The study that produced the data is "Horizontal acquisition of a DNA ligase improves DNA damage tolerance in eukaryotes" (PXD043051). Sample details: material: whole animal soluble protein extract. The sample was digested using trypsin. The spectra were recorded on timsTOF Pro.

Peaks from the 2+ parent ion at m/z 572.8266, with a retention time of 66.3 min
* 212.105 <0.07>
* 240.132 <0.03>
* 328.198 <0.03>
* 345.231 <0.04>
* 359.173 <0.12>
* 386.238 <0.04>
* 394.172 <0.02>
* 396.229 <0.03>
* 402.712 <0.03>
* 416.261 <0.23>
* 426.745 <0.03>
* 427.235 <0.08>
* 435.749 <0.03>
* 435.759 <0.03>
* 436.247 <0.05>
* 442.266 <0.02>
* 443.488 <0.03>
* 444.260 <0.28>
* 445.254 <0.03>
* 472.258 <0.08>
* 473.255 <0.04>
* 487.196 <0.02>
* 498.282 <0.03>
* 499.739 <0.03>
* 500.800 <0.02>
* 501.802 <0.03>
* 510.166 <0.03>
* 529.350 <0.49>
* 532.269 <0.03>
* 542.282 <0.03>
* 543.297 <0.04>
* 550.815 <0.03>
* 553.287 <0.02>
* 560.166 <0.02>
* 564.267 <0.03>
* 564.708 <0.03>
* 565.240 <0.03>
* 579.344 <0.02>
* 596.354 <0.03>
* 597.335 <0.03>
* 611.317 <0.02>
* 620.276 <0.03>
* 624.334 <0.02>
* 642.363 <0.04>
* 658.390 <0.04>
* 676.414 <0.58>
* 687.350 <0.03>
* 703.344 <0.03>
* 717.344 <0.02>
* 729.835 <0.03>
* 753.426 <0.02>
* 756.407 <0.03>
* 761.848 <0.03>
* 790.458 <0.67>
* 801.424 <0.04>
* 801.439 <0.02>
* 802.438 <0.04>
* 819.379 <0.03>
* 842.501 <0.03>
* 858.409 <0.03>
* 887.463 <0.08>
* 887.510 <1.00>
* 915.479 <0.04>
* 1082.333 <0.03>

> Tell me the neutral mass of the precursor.
In daltons, 1143.639, from (m/z − 1.00728) × 2.

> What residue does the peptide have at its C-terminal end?
Arginine (R)

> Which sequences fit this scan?
SGLPNFLAVAR (99%)

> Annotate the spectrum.
ion	m/z
int PN	212.105
b3-H2O	240.132
y3-NH3	328.198
int PNF	359.173
y4	416.261
y8-NH3++	435.749
y8++	444.260
int LPNF	472.258
y9++	500.800
y5	529.350
int PNFLA	543.297
int PNFLAV	642.363
y6	676.414
y7	790.458
y8	887.510